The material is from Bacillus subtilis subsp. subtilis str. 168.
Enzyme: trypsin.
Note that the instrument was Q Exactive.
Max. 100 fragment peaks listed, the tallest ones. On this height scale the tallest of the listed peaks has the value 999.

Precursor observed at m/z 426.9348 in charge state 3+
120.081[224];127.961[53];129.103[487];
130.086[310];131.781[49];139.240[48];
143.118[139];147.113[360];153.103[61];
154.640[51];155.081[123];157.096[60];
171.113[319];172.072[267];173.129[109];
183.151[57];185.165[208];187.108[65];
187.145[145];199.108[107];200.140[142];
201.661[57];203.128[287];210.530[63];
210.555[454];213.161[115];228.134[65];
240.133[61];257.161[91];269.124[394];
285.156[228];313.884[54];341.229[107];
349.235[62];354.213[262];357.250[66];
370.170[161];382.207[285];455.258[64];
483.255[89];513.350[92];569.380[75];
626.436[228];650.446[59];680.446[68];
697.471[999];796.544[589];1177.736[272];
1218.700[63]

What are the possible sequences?
  TPGNIVAIRPLK, 99%

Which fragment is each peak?
697.471 is y6, 796.544 is y7, 129.103 is y1-H2O, 269.124 is int PGN, 147.113 is y1, 171.113 is a2, 130.086 is y1-NH3, 382.207 is int PGNI, 1177.736 is y11, 172.072 is int GN, 285.156 is int GNI, 626.436 is y5, 185.165 is int IV-CO, 370.170 is b4, 155.081 is int PG, 213.161 is int IV, 341.229 is int AIR, 199.108 is b2, 513.350 is y4, 483.255 is b5, 680.446 is y6-NH3, 357.250 is y3, 228.134 is a3, 455.258 is a5, 349.235 is y6++

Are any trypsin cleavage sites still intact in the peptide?
No.